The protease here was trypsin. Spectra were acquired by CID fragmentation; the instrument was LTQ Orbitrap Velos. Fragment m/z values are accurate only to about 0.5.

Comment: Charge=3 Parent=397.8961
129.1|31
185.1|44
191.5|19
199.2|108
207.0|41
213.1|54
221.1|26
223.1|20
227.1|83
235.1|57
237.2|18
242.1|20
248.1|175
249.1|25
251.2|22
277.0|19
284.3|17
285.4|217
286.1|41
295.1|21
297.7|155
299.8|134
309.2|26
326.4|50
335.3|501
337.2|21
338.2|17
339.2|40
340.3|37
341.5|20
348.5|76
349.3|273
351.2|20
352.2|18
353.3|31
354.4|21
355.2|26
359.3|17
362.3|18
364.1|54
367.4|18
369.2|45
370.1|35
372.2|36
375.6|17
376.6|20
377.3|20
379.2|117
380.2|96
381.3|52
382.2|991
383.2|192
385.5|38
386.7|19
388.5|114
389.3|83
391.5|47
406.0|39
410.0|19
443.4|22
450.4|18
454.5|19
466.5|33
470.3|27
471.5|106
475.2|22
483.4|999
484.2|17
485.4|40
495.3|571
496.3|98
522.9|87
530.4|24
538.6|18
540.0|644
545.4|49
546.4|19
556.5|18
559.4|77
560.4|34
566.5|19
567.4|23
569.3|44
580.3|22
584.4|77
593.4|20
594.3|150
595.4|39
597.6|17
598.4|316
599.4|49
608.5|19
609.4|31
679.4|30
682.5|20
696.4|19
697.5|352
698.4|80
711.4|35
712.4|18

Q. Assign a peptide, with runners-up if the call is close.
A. LLKDGAVLPHE, 99%

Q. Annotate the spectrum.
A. y3 382.2, y4 495.3, y4^2 248.1, y5 594.3, y5^2 297.7, y9^2 483.4, y10^2 540.0, b2 227.1, b4 470.3, b6 598.4, b6^2 299.8, b7 697.5, b7^2 349.3, b10^2 522.9, y3-H2O 364.1, a2 199.2, y3 M+1 383.2, y4 M+1 496.3, y5 M+1 595.4, b6 M+1 599.4, b7 M+1 698.4

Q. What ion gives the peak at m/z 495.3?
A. The m/z 495.3 peak is y4, meaning the last 4 residues (LPHE), charge 1+.

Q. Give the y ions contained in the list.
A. y3, y4, y5, y9 and y10.